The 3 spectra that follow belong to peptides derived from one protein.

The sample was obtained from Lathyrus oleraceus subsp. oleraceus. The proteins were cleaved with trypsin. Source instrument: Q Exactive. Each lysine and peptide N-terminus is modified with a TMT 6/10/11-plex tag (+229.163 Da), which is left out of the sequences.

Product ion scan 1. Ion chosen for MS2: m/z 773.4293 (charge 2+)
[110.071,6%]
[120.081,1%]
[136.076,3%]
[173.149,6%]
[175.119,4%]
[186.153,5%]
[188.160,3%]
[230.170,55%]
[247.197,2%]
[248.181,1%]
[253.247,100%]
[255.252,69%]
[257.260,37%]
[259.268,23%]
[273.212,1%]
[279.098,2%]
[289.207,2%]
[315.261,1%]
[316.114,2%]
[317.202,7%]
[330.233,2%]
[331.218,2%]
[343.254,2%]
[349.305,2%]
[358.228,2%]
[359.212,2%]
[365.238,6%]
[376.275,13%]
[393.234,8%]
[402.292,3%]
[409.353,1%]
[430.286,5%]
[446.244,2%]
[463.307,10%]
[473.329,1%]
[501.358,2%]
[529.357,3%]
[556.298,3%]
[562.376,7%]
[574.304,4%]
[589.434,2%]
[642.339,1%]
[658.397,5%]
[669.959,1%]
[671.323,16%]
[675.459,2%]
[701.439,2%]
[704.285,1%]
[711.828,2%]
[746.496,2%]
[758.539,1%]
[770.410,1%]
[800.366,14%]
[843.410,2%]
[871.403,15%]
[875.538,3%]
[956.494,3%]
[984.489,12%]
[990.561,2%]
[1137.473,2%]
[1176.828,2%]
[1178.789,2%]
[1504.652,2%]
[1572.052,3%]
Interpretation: YYDEALVSK, 99%
Marked peaks:
136.076 → Imm-Y
230.170 → tag ion
316.114 → int DEA
365.238 → a1
376.275 → y1
393.234 → b1
463.307 → y2
556.298 → b2
562.376 → y3
671.323 → b3
675.459 → y4
746.496 → y5
800.366 → b4
843.410 → a5
871.403 → b5
875.538 → y6
956.494 → a6
984.489 → b6
990.561 → y7

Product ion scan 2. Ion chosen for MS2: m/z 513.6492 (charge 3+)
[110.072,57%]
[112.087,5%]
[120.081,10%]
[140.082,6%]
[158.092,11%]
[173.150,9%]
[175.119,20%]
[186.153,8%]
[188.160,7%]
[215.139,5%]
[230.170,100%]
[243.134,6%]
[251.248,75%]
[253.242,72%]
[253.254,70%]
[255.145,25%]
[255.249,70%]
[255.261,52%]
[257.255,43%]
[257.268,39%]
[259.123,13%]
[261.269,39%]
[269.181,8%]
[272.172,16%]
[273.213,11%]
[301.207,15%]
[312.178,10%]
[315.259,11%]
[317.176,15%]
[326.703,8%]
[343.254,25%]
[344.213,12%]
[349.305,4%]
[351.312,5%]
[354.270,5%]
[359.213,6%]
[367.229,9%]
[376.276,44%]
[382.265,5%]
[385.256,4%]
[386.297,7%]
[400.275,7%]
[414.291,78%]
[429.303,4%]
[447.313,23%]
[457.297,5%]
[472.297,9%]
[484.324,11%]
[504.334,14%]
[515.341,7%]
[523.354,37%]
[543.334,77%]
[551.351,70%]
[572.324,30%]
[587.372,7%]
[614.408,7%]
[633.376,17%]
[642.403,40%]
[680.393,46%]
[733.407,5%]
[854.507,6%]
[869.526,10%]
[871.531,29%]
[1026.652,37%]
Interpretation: LAHEILEGAK, 99%
Marked peaks:
110.072 → Imm-H
230.170 → tag ion
315.259 → a1
343.254 → b1
376.276 → y1
386.297 → a2
414.291 → b2
429.303 → y2-H2O
447.313 → y2
504.334 → y3
523.354 → a3
551.351 → b3
633.376 → y4
680.393 → b4

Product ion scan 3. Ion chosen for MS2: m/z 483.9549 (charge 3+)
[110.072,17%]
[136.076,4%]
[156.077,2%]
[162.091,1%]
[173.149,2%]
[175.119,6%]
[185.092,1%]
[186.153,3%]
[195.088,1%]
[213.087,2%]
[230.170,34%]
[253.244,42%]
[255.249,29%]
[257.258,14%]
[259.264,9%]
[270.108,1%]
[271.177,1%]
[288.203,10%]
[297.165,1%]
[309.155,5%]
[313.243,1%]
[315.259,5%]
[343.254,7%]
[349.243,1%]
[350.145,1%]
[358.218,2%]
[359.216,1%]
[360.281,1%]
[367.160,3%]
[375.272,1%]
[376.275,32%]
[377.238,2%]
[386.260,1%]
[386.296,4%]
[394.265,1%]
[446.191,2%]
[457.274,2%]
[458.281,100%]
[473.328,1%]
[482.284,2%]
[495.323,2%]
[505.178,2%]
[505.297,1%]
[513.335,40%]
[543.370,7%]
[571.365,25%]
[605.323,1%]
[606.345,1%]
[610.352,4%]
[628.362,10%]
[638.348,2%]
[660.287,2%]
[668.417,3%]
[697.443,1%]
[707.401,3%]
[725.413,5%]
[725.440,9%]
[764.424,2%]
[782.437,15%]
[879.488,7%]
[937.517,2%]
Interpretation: LDIPGPDHK, 99%
Marked peaks:
110.072 → Imm-H
185.092 → int PD-CO
213.087 → int PD
230.170 → tag ion
270.108 → int GPD
315.259 → a1
343.254 → b1
350.145 → int PDH
367.160 → int PGPD
376.275 → y1
458.281 → b2
495.323 → y2-H2O
513.335 → y2
543.370 → a3
571.365 → b3
610.352 → y3-H2O
628.362 → y3
668.417 → b4
697.443 → a5
707.401 → y4-H2O
725.413 → y4
725.440 → b5
764.424 → y5-H2O
782.437 → y5
879.488 → y6
937.517 → b7

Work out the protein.
phosphoenolpyruvate carboxylase (KIW84_064879, A0A9D4WDV9, Pisum sativum).

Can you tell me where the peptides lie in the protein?
LAHEILEGAK (318-327), LDIPGPDHK (369-377), YYDEALVSK (943-951).

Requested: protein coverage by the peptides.
covered=28; length=1040 residues; coverage=3%